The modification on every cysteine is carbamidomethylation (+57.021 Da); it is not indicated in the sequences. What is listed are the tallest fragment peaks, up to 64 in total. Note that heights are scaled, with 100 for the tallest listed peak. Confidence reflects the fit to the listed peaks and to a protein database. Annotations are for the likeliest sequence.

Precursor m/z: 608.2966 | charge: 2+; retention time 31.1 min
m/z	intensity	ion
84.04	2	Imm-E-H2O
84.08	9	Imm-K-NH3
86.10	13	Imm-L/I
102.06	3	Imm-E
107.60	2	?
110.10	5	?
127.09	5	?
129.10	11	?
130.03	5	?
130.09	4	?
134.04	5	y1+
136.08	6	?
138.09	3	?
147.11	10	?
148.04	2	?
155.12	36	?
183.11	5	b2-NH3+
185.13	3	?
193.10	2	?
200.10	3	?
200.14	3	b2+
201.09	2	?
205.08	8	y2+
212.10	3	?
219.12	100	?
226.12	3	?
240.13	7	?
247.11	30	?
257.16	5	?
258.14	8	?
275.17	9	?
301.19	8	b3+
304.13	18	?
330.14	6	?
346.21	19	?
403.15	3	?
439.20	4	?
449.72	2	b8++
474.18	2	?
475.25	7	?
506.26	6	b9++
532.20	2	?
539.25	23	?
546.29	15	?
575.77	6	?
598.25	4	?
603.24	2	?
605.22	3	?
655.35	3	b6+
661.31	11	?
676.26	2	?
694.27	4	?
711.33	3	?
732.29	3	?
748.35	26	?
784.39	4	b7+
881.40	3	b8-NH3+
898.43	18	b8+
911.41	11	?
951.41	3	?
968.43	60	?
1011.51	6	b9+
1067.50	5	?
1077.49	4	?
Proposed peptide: KATPQEENLAD
Certainty: very likely, 90%
PTMs: none | Intensity explained: 16% | Backbone bonds with an ion: 7 of 10 | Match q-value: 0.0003 | Protein match: Glycosyl hydrolase, family 57 (PBR_0603, D8DZJ7) | Taxon: Segatella baroniae | Measured neutral mass: 1214.579 Da | Residues the ladder does not order: K1-A2, P4-E6
Looks chimeric with: M[Oxidation]VGYSDAEAQK, charge 2, m/z 607.77; its peaks: y1+ 147.11, b2+ 247.11, y2+ 275.17, b3+ 304.13, y3+ 346.21, y4+ 475.25, y5+ 546.29, y6+ 661.31, y7+ 748.35, y8+ 911.41, y9+ 968.43, y10+ 1067.50

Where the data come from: The material is from Segatella baroniae B14. Sample details: strain: B14; material: cells; medium: M2-B. Proteolysis: trypsin. Instrument used: Q Exactive HF. Fragmentation used: HCD.